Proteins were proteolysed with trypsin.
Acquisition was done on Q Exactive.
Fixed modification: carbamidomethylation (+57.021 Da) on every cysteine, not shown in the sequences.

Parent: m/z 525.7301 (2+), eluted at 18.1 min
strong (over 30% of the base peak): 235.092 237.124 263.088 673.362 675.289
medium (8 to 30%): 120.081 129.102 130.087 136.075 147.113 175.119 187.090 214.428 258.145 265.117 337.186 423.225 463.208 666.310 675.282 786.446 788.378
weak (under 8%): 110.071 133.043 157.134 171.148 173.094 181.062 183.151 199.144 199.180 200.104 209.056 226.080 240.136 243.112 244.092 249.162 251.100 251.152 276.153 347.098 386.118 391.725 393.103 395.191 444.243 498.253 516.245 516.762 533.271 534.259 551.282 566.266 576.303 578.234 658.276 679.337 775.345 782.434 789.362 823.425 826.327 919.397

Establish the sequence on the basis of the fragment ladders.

Neutral mass 1049.446 Da (precursor m/z 525.7301, 2+).

y ions, from the C-terminus, starting at water plus a proton (19.018):
y1 175.119: +156.101 = R
y3 463.208: +288.089 = tentatively C(+57.02) + Q, order unknown
y4 578.234: +115.026 = D
y5 675.289: +97.055 = P
y6 788.378: +113.089 = L/I
Gap from the last y ion to MH+: 262.07 = tentatively D + M(+15.99), or M + M, order unknown

Reading, N- to C-terminus: [262.07]LPD[288.089]R (unresolved stretches are given as masses). L = Leu or Ile.

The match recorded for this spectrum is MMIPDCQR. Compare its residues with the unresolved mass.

MM weighs 262.081, for the gap of 262.07.
C[+57.0215]Q weighs 288.089, for the gap of 288.089.
Calculated mass 1049.446 Da; observed 1049.446 Da.

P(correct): 99%
Peak assignments:
133.04: imm C(cam)
175.12: y1+
235.09: a2+
263.09: b2+
463.21: y3+
578.23: y4+
675.29: y5+
788.38: y6+